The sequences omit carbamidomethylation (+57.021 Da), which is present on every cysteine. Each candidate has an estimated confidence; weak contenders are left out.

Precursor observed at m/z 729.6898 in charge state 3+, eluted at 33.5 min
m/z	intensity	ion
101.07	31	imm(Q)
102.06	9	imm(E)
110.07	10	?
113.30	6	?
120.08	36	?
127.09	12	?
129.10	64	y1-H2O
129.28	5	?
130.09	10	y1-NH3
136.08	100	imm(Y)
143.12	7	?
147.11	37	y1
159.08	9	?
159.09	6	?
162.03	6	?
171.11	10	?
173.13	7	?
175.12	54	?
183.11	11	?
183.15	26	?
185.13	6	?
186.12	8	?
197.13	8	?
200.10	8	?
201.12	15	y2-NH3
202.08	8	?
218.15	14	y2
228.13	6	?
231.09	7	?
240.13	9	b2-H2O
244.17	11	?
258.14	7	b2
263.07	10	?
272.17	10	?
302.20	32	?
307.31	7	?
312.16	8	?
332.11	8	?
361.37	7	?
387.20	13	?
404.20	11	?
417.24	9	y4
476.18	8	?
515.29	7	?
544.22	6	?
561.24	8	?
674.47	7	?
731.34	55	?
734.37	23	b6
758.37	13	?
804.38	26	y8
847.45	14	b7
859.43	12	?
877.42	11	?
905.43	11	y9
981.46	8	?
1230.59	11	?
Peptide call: KEDVYVLYGSQTGNSEQAAK
Assignment confidence: 0.90
PTMs: none
Explained intensity: 42%
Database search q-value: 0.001
Protein: Flavodoxin-like domain-containing protein (PTTT1_LOCUS17016, A0A8J9X2Y4)
Residues whose order the peaks leave open: K1-E2, D3-V6, Y8-Q11, G13-E16, Q17-A18

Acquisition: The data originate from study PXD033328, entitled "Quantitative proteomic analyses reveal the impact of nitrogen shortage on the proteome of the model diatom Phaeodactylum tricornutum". The sample material stems from Phaeodactylum tricornutum. Recorded for this sample: strain: Pt1 CCMP2561; material: cells; time: 7 days. Proteins were cut into peptides with trypsin. Acquisition details: instrument Q Exactive HF, fragmentation HCD.